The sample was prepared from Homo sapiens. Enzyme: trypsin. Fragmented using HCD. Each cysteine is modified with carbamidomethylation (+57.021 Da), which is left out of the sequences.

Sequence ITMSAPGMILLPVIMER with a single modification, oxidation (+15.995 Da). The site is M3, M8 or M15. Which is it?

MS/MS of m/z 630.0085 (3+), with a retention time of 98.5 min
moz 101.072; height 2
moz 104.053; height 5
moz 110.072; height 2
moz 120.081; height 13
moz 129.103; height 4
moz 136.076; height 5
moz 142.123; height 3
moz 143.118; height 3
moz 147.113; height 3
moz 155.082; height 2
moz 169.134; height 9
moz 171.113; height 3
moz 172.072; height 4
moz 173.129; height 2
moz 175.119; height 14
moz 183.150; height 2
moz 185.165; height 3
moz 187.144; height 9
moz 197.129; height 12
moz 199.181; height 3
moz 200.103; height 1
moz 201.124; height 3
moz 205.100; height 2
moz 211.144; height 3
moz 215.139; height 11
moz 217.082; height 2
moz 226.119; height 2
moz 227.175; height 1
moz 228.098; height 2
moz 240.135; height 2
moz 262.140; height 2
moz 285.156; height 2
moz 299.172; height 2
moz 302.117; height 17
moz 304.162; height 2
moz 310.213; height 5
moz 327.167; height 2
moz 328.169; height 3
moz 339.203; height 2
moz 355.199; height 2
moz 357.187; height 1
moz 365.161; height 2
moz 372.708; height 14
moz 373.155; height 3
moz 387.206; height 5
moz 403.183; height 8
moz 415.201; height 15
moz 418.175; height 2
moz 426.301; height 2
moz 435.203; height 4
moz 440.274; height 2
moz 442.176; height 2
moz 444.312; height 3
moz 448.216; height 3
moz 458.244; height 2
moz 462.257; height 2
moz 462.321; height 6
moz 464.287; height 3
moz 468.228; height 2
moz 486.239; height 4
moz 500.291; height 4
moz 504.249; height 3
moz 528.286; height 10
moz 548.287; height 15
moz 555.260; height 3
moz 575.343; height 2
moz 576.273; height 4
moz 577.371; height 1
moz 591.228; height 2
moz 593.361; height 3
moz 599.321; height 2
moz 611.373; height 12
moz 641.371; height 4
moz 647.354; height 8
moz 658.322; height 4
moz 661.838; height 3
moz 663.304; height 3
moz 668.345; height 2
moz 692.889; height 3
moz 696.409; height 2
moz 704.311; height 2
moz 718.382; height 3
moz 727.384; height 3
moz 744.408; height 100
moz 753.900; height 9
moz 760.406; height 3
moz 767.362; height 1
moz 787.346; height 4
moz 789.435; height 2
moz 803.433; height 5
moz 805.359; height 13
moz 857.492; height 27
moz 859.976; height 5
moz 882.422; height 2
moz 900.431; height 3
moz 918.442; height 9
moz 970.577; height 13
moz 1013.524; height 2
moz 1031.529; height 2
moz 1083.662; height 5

The site that agrees with b5 at 504.249, b7 at 658.322 and y12^2+ at 692.889 is M8 and not M3. M8 fits y4 at 548.287, y6 at 744.408 and y7 at 857.492; the alternative, M15, fails to. The site turns out to be M8: ITMSAPGM(+15.99)ILLPVIMER.

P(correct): 99%
Peak identities: {"104.053": "imm. M", "155.082": "internal PG", "175.119": "y1", "183.150": "internal LP-28", "187.144": "a2", "197.129": "b2-18", "199.181": "internal IL-28", "211.144": "internal LP", "215.139": "b2", "226.119": "internal APG", "227.175": "internal IL", "302.117": "internal PGM(+15.99)", "304.162": "y2", "310.213": "internal LPV", "328.169": "b3-18", "372.708": "y6^2+", "373.155": "internal APGM(+15.99)", "415.201": "b4-18", "418.175": "y3-17", "435.203": "y3", "486.239": "b5-18", "504.249": "b5", "528.286": "internal PGM(+15.99)IL", "548.287": "y4", "641.371": "internal PGM(+15.99)ILL", "647.354": "y5", "658.322": "b7", "692.889": "y12^2+", "727.384": "y6-17", "744.408": "y6", "787.346": "b8-18", "805.359": "b8", "857.492": "y7", "900.431": "b9-18", "918.442": "b9", "970.577": "y8", "1013.524": "b10-18", "1031.529": "b10", "1083.662": "y9"}